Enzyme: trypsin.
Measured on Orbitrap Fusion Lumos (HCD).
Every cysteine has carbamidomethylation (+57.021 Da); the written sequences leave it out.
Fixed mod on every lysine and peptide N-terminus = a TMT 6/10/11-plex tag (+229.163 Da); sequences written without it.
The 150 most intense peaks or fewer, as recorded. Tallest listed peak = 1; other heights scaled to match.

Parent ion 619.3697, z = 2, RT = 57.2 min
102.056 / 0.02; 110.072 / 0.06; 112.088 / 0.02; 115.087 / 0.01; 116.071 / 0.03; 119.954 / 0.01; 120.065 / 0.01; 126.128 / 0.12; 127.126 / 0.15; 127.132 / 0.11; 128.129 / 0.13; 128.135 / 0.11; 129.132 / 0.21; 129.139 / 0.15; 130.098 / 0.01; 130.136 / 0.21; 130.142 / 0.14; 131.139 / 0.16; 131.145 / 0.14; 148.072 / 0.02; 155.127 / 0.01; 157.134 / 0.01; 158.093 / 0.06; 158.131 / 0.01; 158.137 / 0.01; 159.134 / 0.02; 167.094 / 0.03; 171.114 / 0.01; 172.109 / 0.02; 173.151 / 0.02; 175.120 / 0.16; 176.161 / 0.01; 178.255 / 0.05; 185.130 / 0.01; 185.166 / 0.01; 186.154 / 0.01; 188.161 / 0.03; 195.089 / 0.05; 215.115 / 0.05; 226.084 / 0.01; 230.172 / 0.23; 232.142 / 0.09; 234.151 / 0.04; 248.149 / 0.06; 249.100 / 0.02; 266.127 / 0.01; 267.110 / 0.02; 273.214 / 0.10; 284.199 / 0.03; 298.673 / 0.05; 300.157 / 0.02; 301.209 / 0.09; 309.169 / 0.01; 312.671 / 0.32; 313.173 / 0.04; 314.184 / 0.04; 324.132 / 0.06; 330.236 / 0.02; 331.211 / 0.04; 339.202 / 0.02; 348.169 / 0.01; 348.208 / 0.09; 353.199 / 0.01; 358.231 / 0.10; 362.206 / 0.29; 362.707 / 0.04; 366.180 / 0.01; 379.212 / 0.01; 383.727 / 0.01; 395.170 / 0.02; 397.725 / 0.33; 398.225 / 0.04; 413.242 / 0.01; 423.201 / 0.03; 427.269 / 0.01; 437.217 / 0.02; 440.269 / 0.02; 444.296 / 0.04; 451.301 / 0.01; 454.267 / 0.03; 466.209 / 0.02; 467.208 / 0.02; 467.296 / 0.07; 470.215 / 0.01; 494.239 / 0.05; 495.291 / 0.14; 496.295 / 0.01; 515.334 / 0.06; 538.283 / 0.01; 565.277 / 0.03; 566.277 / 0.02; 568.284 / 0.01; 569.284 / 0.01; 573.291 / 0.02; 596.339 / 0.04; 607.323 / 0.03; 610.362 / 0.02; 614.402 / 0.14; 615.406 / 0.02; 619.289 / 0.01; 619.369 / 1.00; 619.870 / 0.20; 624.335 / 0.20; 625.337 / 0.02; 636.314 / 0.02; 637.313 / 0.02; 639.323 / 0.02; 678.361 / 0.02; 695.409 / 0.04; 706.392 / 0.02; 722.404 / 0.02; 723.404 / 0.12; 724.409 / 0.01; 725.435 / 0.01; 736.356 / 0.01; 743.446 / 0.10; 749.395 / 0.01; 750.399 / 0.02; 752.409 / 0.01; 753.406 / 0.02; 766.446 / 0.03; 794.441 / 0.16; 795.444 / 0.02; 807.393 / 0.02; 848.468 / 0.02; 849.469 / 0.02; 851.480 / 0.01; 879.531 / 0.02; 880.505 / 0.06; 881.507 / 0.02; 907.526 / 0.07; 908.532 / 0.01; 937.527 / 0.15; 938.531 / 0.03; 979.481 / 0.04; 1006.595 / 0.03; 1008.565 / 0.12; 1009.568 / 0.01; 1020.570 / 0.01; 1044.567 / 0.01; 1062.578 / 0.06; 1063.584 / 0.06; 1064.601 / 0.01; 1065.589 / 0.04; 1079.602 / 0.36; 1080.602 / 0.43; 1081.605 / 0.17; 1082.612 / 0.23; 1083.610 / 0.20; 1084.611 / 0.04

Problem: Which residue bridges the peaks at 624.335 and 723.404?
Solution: Gap: 99.069 | Match: valine (V) | Residue mass: 99.068

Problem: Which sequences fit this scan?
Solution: AGHEVALVGR 0.99

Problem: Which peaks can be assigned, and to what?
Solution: {"102.056": "imm E", "110.072": "imm H", "112.088": "imm R-NH3", "126.128": "reporter ion", "127.126": "reporter ion", "127.132": "reporter ion", "128.129": "reporter ion", "128.135": "reporter ion", "129.132": "reporter ion", "129.139": "reporter ion", "130.136": "reporter ion", "130.142": "reporter ion", "131.139": "reporter ion", "131.145": "reporter ion", "157.134": "int. AL-CO", "158.093": "y1-NH3", "167.094": "int. GH-CO", "171.114": "int. VA", "175.120": "y1", "185.130": "int. AL", "195.089": "int. GH", "215.115": "y2-NH3", "230.172": "tag ion", "232.142": "y2", "249.100": "int. HE-H2O", "267.110": "int. HE", "273.214": "a1", "284.199": "int. VAL", "300.157": "int. EVA", "301.209": "b1", "314.184": "y3-NH3", "324.132": "int. GHE", "330.236": "a2", "331.211": "y3", "348.169": "int. HEV-H2O", "353.199": "b5-H2O 2+", "358.231": "b2", "362.206": "b5 2+", "362.707": "b5 2+ M+1", "366.180": "int. HEV", "397.725": "b6 2+", "398.225": "b6 2+ M+1", "413.242": "int. EVAL", "423.201": "int. GHEV", "427.269": "y4-NH3", "437.217": "int. HEVA", "444.296": "y4", "454.267": "b7 2+", "467.296": "a3", "495.291": "b3", "496.295": "b3 M+1", "515.334": "y5", "596.339": "a4", "610.362": "precursor-H2O 2+", "614.402": "y6", "615.406": "y6 M+1", "619.369": "precursor 2+", "619.870": "precursor 2+ M+1", "624.335": "b4", "625.337": "b4 M+1", "695.409": "a5", "723.404": "b5", "724.409": "b5 M+1", "725.435": "y7-H2O", "743.446": "y7", "766.446": "a6", "794.441": "b6", "795.444": "b6 M+1", "879.531": "a7", "880.505": "y8", "881.507": "y8 M+1", "907.526": "b7", "908.532": "b7 M+1", "937.527": "y9", "938.531": "y9 M+1", "1006.595": "b8"}

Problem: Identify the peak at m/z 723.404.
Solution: mz=723.404; ion=b5; description=the first 5 residues (AGHEV), charge 1+

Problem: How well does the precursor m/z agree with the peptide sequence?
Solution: Theoretical m/z 619.3644; mass error +8.6 ppm.

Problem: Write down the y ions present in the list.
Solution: y1, y2, y3, y4, y5, y6, y7, y8 and y9.

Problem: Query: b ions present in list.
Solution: b1, b2, b3, b4, b5, b6, b7 and b8.